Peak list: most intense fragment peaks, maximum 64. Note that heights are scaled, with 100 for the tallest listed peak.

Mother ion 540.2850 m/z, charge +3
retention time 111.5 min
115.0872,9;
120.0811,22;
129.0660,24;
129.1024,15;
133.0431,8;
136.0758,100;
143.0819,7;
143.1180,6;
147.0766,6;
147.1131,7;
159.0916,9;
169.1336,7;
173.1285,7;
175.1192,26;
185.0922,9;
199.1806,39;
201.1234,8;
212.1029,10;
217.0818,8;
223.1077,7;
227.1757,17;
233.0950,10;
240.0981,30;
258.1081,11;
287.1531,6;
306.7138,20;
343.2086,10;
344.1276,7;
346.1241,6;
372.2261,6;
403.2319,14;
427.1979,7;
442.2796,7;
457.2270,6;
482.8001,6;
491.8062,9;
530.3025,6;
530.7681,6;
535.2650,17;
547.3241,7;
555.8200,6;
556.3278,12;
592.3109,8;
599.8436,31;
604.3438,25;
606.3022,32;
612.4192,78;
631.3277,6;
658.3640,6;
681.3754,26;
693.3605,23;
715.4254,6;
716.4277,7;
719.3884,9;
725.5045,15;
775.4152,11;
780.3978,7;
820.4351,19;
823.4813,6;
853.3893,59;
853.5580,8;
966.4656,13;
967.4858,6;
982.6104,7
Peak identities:
y1: 175.1192
y5: 612.4192
y5++: 306.7138
y6: 725.5045
y7: 853.5580
y8: 982.6104
y8++: 491.8062
y9++: 556.3278
y10++: 599.8436
y11++: 681.3754
b2: 258.1081
y8-H2O++: 482.8001
y9-H2O++: 547.3241
b2-H2O: 240.0981
SEE internal: 346.1241
immonium Y: 136.0758
Sequence: EQYSEEQLPVIKR
Chance of being right: 99%
Also possible: none close
Modified residues: none
Chemical formula: C71H115N19O24
Theoretical neutral mass: 1617.8362 Da
Share of listed intensity explained: 41%
Cleavages seen: 8 of 12
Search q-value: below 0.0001
Residues the ladder does not order: E1-Q2, P9-K12
Likely also present: ILC[+57.0215]TSAWTK (2+, m/z 540.28): y1 147.1131, b2 227.1757, y5 592.3109, y6 693.3605, y7 853.3893, y8 966.4656

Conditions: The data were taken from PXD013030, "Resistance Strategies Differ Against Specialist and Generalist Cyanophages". Sample conditions: organism: Synechococcus; treatment: cyanophage infection. Proteins were proteolysed with trypsin. Spectra were acquired by HCD fragmentation; the instrument was Q Exactive.